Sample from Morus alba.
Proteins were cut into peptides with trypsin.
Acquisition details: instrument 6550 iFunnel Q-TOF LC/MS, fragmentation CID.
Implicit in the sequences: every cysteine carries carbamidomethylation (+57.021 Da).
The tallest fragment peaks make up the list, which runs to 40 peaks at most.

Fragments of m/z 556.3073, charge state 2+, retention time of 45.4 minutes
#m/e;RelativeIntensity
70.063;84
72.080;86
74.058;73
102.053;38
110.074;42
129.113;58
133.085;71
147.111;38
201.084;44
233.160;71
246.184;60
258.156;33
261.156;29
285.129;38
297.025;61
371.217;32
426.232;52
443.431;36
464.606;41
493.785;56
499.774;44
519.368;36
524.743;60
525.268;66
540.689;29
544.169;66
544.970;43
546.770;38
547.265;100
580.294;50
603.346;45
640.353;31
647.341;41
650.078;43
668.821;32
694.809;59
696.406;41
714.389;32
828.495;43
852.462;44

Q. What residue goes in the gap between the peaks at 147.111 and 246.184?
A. Gap 99.073: valine (V), residue mass 99.068.

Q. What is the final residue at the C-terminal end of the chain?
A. K, that is, lysine.

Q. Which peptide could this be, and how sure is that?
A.
* LFHIEPEVK 0.90

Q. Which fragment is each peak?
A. 147.111 = y1 +K | 246.184 = y2 +V | 714.389 = y6 | 426.232 = y7++ +H | 499.774 = y8++ +F | 261.156 = b2 +LF | 640.353 = b5 +HIE | 696.406 = y6-H2O | 233.160 = a2 | 70.063 = imm(P) | 72.080 = imm(V) | 110.074 = imm(H)

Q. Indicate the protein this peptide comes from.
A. Protein disulfide-isomerase (L484_007658, W9RV77, Morus notabilis), residues 262 to 270.

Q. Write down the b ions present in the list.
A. b2 and b5.